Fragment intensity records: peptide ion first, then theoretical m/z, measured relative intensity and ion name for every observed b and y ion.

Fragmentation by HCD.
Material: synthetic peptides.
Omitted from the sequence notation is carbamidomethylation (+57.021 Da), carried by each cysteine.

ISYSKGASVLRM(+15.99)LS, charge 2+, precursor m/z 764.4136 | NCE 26
949.514: 10000 y9
711.892: 9502 b13 2+
664.356: 5400 y12 2+
707.872: 4299 y13 2+
582.824: 3000 y11 2+
655.350: 2600 b12 2+
579.314: 2500 b5
821.455: 2500 y7
451.219: 2400 b4
539.308: 2100 y10 2+
892.492: 1801 y8
707.372: 1600 b7
1164.641: 1600 y11
636.335: 1500 b6
522.270: 1400 y4
635.354: 1400 y5
1077.609: 1400 y10
201.123: 1200 b2
893.473: 1000 b9
364.187: 600 b3
1327.704: 600 y12
366.169: 500 y3
1006.557: 500 b10
1162.658: 500 b11

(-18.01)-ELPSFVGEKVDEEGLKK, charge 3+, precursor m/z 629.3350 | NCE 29
616.330: 10000 y11 2+
782.914: 9600 y14 2+
665.864: 7998 y12 2+
739.398: 6401 y13 2+
831.441: 6401 y15 2+
818.425: 2000 y7
147.113: 1200 y1
523.298: 1200 y9 2+
703.398: 1200 y6
917.494: 1200 y8
225.123: 800 b2
275.208: 800 y2
322.176: 800 b3
409.208: 800 b4
445.313: 800 y4
556.277: 800 b5
574.356: 800 y5
459.251: 400 y8 2+
587.819: 400 y10 2+
655.345: 400 b6
1231.653: 400 y11

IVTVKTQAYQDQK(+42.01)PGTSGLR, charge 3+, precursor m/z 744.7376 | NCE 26
687.378: 10000 y7
344.193: 2000 y7 2+
773.417: 1500 b13 2+
857.484: 1200 y8
1010.527: 1200 y18 2+
213.160: 1000 b2
1100.569: 800 y10
429.246: 600 y8 2+
841.514: 600 b8
590.326: 500 y6
1375.722: 500 b12
985.543: 400 y9
1004.578: 400 b9
314.207: 300 b3
432.257: 300 y4
1228.628: 300 y11
1247.663: 300 b11
1545.827: 300 b13
175.119: 200 y1
345.224: 200 y3
493.275: 200 y9 2+
533.304: 200 y5
770.477: 200 b7
910.469: 200 y16 2+
1132.636: 200 b10
614.818: 100 y11 2+
642.419: 100 b6
960.003: 100 y17 2+
1060.061: 100 y19 2+

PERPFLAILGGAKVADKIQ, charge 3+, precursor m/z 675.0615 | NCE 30
147.076: 10000 y1
882.512: 5298 b17 2+
939.054: 5000 b18 2+
811.446: 4800 b7
924.530: 4299 b8
406.227: 3601 b7 2+
260.160: 2800 y2
462.769: 2700 b8 2+
818.464: 2600 b16 2+
673.388: 2400 y6
986.563: 2400 y10
725.432: 2100 b14 2+
574.320: 2000 y5
493.785: 1801 y10 2+
550.327: 1600 y11 2+
1037.614: 1400 b9
1222.694: 1300 b12
401.245: 1100 y7 2+
801.483: 1100 y7
383.204: 1000 b3
760.951: 1000 b15 2+
576.332: 800 b11 2+
929.541: 800 y9
227.103: 700 b2
388.255: 700 y3
1094.636: 700 b10
1099.647: 700 y11
465.274: 600 y9 2+
370.708: 500 b6 2+
503.282: 500 y4
519.311: 500 b9 2+
547.821: 500 b10 2+
606.869: 500 y12 2+
740.409: 500 b6
820.990: 500 y16 2+
1151.657: 500 b11
611.851: 300 b12 2+
627.325: 300 b5
872.520: 300 y8
436.764: 200 y8 2+

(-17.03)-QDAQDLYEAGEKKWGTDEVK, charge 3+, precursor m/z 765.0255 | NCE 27
820.402: 10000 y14 2+
934.457: 8701 y16 2+
541.189: 7402 b5
738.870: 5000 y13 2+
876.944: 4900 y15 2+
298.103: 3101 b3
674.349: 2900 y12 2+
246.181: 2100 y2
426.162: 2100 b4
654.273: 1700 b6
638.830: 1500 y11 2+
834.399: 1500 y7
648.320: 1400 y6
147.113: 1100 y1
545.798: 800 y9 2+
375.224: 700 y3
962.494: 600 y8
998.487: 600 y17 2+
1024.448: 500 b18 2+
227.066: 400 b2
817.336: 400 b7
481.751: 300 y8 2+
1276.653: 300 y11
490.251: 200 y4
591.298: 200 y5
610.320: 200 y10 2+
959.926: 200 b17 2+
1090.589: 200 y9
1347.690: 200 y12
417.703: 100 y7 2+
823.378: 100 b14 2+
1459.670: 100 b13

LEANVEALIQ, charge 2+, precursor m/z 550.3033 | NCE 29
147.076: 10000 y1
840.446: 3601 b8
260.160: 2900 y2
953.530: 2900 b9
727.362: 800 b7
243.134: 400 b2